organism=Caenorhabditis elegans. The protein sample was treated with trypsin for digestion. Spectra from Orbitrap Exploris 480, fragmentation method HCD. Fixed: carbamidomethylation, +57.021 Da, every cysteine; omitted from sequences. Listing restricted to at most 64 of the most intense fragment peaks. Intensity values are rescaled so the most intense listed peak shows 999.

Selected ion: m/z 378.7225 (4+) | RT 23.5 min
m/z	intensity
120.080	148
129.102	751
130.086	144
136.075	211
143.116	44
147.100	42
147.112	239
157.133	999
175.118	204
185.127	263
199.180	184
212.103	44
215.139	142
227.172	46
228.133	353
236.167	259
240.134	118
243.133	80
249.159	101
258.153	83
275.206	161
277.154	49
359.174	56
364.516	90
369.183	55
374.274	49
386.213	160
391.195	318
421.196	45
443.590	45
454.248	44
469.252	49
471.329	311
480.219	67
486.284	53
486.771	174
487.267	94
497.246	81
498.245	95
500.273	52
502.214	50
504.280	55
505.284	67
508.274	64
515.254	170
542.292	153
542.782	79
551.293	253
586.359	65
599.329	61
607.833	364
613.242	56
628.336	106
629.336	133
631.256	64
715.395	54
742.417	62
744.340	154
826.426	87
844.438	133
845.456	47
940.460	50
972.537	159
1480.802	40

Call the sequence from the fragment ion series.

The 4+ precursor at m/z 378.7225 corresponds to a neutral mass of 1510.861 Da.

Starting from water plus a proton (19.018), the y series reads from the C-terminus:
y1 147.112: +128.094 = K
y2 275.206: +128.094 = K
y3 374.274: +99.068 = V
y4 471.329: +97.055 = P
y5 586.359: +115.030 = D
y6 715.395: +129.036 = E
y7 844.438: +129.043 = E
y8 972.537: +128.099 = K
Beyond the last y ion, up to the whole peptide (MH+): 539.33 = residues left unassigned

Sequence with mass gaps: [539.33 Da]KEEDPVKK.

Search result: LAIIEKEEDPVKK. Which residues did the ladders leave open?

- LAIIE: calculated 539.332, observed 539.33
The peptide's calculated mass is 1510.861 Da.

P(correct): 0.99
Identified fragments:
129.102,y1-H2O
130.086,y1-NH3
147.112,y1
157.133,a2
185.127,b2
199.180,internal II-CO
215.139,internal IE-CO
227.172,internal II
236.167,y4^2+
243.133,internal IE
275.206,y2
374.274,y3
471.329,y4
486.771,y8^2+
500.273,internal IEKE
502.214,internal KEED
542.292,y9-H2O^2+
542.782,y9-NH3^2+
551.293,y9^2+
586.359,y5
599.329,y10-NH3^2+
607.833,y10^2+
715.395,y6
826.426,y7-H2O
844.438,y7
972.537,y8